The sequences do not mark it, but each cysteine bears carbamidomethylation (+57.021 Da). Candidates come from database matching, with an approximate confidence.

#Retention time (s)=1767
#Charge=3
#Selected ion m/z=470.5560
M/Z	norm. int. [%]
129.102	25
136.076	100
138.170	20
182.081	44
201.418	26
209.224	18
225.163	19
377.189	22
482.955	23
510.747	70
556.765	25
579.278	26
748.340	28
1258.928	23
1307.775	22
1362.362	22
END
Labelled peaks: y1+ +Y (182.08) | y6+ (748.34) | b8++ (510.75) | b9++ +H (579.28) | Imm-Y (136.08)
Ranking: {"DRYINSDRHAY": "high"}
Modifications: none | Molecular formula: C60H88N20O20 | Theoretical neutral mass: 1408.6484 Da | Intensity explained: 52% | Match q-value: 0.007

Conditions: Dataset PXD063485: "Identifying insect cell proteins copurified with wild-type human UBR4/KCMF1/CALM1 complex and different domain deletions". The analysed material came from Trichoplusia ni. Experimental condition: strain: High Five cells; material: purified recombinant human UBR4/KCMF1/CALM1 complex with copurified insect proteins; extract: HisTrap affinity and size-exclusion purification. Proteolytic enzyme: Asp-N. These are HCD spectra acquired on Orbitrap Exploris 480.